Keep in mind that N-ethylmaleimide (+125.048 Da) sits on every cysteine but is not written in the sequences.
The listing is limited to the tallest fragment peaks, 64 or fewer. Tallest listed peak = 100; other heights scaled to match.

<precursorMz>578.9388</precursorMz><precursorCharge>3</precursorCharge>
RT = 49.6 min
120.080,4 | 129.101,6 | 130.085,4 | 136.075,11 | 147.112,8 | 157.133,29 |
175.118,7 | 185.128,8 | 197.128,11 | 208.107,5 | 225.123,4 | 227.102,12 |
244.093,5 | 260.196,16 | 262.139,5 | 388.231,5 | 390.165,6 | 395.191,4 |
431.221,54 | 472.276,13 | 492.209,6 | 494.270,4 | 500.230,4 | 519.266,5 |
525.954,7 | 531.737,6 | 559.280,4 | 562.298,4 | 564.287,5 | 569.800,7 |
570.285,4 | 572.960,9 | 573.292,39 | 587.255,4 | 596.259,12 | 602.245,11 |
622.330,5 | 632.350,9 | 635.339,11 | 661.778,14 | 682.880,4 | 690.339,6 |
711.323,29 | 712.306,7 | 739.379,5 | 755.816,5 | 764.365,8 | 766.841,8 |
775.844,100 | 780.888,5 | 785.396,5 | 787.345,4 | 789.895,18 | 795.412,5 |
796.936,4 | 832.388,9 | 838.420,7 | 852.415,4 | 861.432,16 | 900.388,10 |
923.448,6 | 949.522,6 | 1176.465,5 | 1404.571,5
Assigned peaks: 147.112 [y1 +K], 262.139 [y2 +D], 711.323 [y12²⁺], 775.844 [y13²⁺ +E], 832.388 [y14²⁺ +L], 185.128 [b2 +AL], 129.101 [y1-H2O], 130.085 [y1-NH3], 766.841 [y13-H2O²⁺], 838.420 [b8-H2O], 157.133 [a2]
Interpretation: ALEARPSMDMEELDK
Estimated confidence: 0.90
Monoisotopic mass: 1733.7964 Da | Bond coverage: 5 of 14 | Precursor neutral mass: 1733.795 Da | Order taken from the database: A4-L13

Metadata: Organisms in this study: Yarrowia lipolytica and Rhodotorula toruloides. Sample conditions: strain: IFO0880; material: cells; method: label-free data-dependent acquisition, Orbitrap Fusion Lumos. The protein sample was treated with trypsin for digestion. Frag. method: HCD.